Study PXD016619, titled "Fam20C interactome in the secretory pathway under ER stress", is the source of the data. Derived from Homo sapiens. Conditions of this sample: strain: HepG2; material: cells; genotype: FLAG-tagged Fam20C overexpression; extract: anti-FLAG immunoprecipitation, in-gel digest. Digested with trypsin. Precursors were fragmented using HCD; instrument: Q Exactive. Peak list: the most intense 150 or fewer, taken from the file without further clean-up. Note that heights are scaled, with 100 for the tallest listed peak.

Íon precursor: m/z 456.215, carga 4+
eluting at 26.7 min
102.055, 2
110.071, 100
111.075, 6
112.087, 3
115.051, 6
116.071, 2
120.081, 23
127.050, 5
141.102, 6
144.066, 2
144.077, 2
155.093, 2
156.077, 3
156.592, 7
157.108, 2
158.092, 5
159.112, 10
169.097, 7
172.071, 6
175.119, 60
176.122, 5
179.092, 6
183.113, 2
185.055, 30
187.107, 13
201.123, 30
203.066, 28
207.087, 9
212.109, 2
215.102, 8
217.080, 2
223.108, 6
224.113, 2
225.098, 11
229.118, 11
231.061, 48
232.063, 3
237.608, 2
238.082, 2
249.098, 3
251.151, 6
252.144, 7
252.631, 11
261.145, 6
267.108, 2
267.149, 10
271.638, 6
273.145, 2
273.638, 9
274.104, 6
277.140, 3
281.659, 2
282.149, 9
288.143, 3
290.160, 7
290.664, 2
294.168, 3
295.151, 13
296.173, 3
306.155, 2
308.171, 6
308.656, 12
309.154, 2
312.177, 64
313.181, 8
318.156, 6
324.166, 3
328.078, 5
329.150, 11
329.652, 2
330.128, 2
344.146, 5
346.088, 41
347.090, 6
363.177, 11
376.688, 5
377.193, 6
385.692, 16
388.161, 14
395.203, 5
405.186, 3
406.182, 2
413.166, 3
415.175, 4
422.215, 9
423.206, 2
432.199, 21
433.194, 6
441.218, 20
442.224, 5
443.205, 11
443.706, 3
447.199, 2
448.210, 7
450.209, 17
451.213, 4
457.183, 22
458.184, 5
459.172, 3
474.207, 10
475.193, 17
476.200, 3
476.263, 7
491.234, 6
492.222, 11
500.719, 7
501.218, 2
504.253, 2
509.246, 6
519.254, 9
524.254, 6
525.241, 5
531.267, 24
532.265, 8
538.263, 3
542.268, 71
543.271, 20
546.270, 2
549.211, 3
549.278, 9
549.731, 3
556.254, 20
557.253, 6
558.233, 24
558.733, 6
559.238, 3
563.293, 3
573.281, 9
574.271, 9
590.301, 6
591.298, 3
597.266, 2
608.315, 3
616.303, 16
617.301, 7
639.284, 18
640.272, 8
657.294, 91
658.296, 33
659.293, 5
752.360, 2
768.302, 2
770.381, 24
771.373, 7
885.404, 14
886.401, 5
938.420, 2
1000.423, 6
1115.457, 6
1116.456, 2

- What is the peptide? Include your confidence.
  {"NGLHSVVDDDLDTEHR": "99%"}

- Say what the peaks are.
  * 102.055 = imm(E)
* 110.071 = imm(H)
* 111.075 = imm(H) 13C
* 112.087 = imm(R-NH3)
* 144.077 = a2
* 156.592 = y2++
* 157.108 = y1-H2O
* 158.092 = y1-NH3
* 159.112 = internal-SV-CO
* 169.097 = internal-SV-H2O
* 172.071 = b2
* 175.119 = y1
* 176.122 = y1 13C
* 187.107 = internal-SV
* 201.123 = internal-DL-CO
* 203.066 = internal-DD-CO
* 207.087 = internal-HS-H2O
* 212.109 = y3-H2O++
* 215.102 = internal-VD
* 217.080 = internal-DT
* 225.098 = internal-HS
* 229.118 = internal-DL
* 231.061 = internal-DD
* 232.063 = internal-DD 13C
* 249.098 = internal-EH-H2O
* 251.151 = internal-LH
* 267.108 = internal-EH
* 271.638 = y4++
* 294.168 = y2-H2O
* 295.151 = y2-NH3
* 306.155 = internal-HSV-H2O
* 308.171 = internal-GLH
* 312.177 = y2
* 313.181 = y2 13C
* 324.166 = internal-HSV
* 329.150 = y5++
* 329.652 = y5++ 13C
* 330.128 = internal-VDD
* 344.146 = internal-DDL
* 346.088 = internal-DDD
* 347.090 = internal-DDD 13C
* 376.688 = y6-H2O++
* 385.692 = y6++
* 395.203 = internal-GLHS
* 405.186 = b4-NH3
* 422.215 = b4
* 423.206 = y3-H2O
* 441.218 = y3
* 442.224 = y3 13C
* 443.205 = y7++
* 443.706 = y7++ 13C
* 459.172 = internal-DDDL
* 491.234 = b5-H2O
* 492.222 = b5-NH3
* 500.719 = y8++
* 501.218 = y8++ 13C
* 509.246 = b5
* 524.254 = y4-H2O
* 525.241 = y4-NH3
* 542.268 = y4
* 543.271 = y4 13C
* 558.233 = y9++
* 558.733 = y9++ 13C
* 559.238 = y9++ 13C2
* 574.271 = b11-H2O++
* 590.301 = b6-H2O
* 608.315 = b6
* 639.284 = y5-H2O
* 640.272 = y5-NH3
* 657.294 = y5
* 658.296 = y5 13C
* 752.360 = y6-H2O
* 770.381 = y6
* 885.404 = y7
* 886.401 = y7 13C
* 1000.423 = y8
* 1115.457 = y9
* 1116.456 = y9 13C